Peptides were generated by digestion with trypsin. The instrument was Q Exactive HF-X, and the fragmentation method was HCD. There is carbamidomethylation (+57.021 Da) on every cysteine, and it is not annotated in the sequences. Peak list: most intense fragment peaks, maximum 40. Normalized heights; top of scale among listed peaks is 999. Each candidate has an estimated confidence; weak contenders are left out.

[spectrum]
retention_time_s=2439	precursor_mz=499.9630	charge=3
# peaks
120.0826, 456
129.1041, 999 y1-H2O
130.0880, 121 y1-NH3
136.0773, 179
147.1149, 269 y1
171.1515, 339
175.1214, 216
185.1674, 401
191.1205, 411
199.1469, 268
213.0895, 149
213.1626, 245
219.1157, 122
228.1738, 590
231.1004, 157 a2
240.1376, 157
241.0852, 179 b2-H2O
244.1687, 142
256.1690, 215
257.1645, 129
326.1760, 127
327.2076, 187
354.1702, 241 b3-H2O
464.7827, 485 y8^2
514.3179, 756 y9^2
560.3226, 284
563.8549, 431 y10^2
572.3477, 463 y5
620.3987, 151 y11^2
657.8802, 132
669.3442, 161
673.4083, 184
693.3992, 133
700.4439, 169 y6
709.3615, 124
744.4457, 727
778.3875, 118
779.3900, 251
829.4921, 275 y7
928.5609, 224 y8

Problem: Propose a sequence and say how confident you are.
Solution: EEIVVVEKPSQLK [confident]

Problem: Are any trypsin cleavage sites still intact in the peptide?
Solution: No, none.